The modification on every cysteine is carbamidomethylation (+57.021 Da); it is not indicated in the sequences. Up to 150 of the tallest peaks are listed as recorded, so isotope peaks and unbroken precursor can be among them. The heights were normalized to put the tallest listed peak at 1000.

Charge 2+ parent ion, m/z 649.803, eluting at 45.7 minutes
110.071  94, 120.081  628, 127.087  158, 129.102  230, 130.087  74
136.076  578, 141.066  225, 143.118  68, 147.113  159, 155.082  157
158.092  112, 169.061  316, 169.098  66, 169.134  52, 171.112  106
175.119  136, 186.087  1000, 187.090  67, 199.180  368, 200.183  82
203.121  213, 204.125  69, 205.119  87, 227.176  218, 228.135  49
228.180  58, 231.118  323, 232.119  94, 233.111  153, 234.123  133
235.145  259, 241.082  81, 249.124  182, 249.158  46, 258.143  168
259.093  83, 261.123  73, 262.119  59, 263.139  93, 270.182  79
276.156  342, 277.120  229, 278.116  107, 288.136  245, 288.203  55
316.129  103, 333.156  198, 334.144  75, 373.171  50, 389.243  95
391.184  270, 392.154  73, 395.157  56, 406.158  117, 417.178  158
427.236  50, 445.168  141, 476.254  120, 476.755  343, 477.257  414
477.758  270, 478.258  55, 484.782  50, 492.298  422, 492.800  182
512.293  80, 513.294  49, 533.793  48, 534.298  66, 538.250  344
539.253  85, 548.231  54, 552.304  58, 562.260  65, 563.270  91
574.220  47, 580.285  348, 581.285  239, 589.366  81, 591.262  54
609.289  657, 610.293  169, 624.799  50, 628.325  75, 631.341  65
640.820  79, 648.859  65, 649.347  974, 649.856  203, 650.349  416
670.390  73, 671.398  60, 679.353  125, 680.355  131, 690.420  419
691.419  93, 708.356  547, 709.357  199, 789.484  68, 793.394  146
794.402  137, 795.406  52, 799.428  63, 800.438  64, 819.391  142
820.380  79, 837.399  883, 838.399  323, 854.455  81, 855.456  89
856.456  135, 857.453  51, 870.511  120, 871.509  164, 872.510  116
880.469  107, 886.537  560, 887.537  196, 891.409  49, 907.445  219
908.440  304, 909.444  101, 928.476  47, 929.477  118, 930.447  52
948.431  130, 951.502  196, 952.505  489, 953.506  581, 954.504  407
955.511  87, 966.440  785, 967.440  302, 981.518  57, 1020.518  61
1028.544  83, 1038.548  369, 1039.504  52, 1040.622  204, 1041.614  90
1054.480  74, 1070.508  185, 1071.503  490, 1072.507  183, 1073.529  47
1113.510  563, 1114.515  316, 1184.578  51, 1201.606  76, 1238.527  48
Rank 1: ANFEEVAFDEK - secure, 99%
Mods: none
Chemical formula: C58H83N13O21
Share of listed intensity explained: 34%
Bonds covered: 9 of 10
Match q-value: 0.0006
Source protein: Protein disulfide-isomerase (P4hb, P09103)
Residues: 377-387
Protein's organism: Mus musculus
Measured neutral mass: 1297.591 Da
Specificity: one end was not made by the enzyme
Peak labels:
120.081  F immonium
129.102  y1-H2O
130.087  y1-NH3
147.113  y1
158.092  a2
169.061  b2-NH3
186.087  b2
187.090  b2 13C
258.143  y2-H2O
276.156  y2
316.129  b3-NH3
333.156  b3
373.171  y3-H2O
391.184  y3
406.158  internal FEE
445.168  b4-NH3
538.250  y4
539.253  y4 13C
574.220  b5-NH3
609.289  y5
610.293  y5 13C
708.356  y6
709.357  y6 13C
819.391  y7-H2O
820.380  y7-NH3
837.399  y7
838.399  y7 13C
948.431  y8-H2O
966.440  y8
967.440  y8 13C
1113.510  y9
1114.515  y9 13C

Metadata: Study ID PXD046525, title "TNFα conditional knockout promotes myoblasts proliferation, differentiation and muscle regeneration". Source organism: Mus musculus. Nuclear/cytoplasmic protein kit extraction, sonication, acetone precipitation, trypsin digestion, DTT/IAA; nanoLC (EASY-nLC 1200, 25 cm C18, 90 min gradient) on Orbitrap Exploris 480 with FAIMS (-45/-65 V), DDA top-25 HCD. Sample conditions: material: primary myoblasts; genotype: floxed control (Tnf flox); time: 2 days differentiation; extract: cytoplasmic protein fraction. Proteins were proteolysed with trypsin. Fragmentation by HCD; spectra measured on Orbitrap Exploris 480.